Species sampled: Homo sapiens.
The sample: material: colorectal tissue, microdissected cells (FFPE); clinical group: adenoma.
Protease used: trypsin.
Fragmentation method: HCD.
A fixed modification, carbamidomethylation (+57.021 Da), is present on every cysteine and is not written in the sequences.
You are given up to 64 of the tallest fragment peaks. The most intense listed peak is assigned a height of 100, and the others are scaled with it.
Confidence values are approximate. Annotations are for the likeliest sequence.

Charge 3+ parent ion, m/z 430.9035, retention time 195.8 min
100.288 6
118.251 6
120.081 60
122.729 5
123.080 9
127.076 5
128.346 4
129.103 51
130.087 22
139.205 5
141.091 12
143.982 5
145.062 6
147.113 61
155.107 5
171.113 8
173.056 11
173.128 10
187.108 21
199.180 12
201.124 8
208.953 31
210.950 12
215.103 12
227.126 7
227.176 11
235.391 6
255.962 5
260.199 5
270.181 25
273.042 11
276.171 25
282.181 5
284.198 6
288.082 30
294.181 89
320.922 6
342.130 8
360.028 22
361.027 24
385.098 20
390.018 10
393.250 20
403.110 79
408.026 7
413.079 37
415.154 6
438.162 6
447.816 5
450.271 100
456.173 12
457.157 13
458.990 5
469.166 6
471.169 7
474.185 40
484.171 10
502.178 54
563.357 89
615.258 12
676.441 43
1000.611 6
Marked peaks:
  147.11 y1
  294.18 y2
  393.25 y3
  450.27 y4
  563.36 y5
  282.18 y5^2
  676.44 y6
  173.06 b2
  288.08 b3
  403.11 b4
  502.18 b5
  615.26 b6
  129.10 y1-H2O
  130.09 y1-NH3
  276.17 y2-H2O
  385.10 b4-H2O
  484.17 b5-H2O
  145.06 a2
  474.19 a5
  171.11 int IG
  187.11 int DV-CO
  199.18 int II-CO
  215.10 int DV
  227.18 int II
  270.18 int IGV
  284.20 int IIG
  120.08 imm F
ID: DGDDVIIIGVFK (prob. 99%)
Modifications: none; Chemical formula: C59H95N13O19; Monoisotopic mass: 1289.6867 Da; Order not shown by the fragments: D1-G2